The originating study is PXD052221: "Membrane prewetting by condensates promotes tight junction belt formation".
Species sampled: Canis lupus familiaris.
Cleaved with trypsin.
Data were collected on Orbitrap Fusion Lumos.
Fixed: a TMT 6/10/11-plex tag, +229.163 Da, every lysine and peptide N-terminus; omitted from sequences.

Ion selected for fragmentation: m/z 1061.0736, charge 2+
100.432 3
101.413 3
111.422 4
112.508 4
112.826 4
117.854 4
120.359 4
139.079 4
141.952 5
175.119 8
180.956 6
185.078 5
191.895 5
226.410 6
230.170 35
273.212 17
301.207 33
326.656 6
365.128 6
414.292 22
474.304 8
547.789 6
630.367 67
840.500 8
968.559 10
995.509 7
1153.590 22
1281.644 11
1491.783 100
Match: ALTDPIQGTAYSAESLVR
Estimated probability: 0.90
Next best: none found
Modified residues: only the fixed ones; Elemental formula: C90[13C]4H154N23[15N]O31; Share of listed intensity explained: 82%; Bonds covered: 8 of 17; Residues whose order the peaks leave open: T3-D4, P5-I6, G8-T9, A10-E14, S15-V17
Ion assignments: y1 at 175.119; cleaved tag at 230.170; a1 at 273.212; b1 at 301.207; b2 at 414.292; y4 at 474.304; b4 at 630.367; b6 at 840.500; b7 at 968.559; y9 at 995.509; y11 at 1153.590; y12 at 1281.644; y14 at 1491.783